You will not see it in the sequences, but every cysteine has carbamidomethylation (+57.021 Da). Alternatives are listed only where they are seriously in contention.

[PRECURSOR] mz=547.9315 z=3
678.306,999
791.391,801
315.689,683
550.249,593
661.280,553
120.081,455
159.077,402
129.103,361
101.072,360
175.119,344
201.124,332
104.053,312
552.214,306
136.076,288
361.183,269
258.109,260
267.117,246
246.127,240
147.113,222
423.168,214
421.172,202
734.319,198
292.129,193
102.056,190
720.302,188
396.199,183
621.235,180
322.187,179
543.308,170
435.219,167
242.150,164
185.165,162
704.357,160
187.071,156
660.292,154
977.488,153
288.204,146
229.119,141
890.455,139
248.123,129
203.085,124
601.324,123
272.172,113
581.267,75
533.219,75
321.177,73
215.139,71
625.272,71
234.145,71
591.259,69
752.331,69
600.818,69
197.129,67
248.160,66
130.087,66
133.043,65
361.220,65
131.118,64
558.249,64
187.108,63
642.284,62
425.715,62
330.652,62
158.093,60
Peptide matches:
1. MYQEISVLQDNSSK (prob. 0.99)
PTMs: none
Protein: Hemogen (HEMGN, Q9BXL5)
Location: 176-189
Protein's organism: Homo sapiens
Neutral mass: 1640.773 Da
Fragment matches: 101.072 = immonium Q, 102.056 = immonium E, 104.053 = immonium M, 129.103 = y1-H2O, 130.087 = y1-NH3, 136.076 = immonium Y, 147.113 = y1, 187.108 = internal SV, 201.124 = internal IS, 234.145 = y2, 242.150 = internal LQ, 258.109 = internal QE, 267.117 = a2, 292.129 = internal YQ, 321.177 = y3, 330.652 = y6-H2O++, 396.199 = y7++, 421.172 = internal YQE, 423.168 = b3, 435.219 = y4, 533.219 = y5-NH3, 550.249 = y5, 552.214 = b4, 660.292 = y6-H2O, 661.280 = y6-NH3, 678.306 = y6, 734.319 = b6-H2O, 752.331 = b6, 791.391 = y7, 890.455 = y8, 977.488 = y9

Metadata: In terms of species, the sample is from Homo sapiens. The sample: strain: K562; material: cytoplasmic fraction; extract: total protein; method: nanoLC-MS/MS Q Exactive Plus, data-dependent. The digest was prepared with trypsin. Method used for fragmentation: HCD.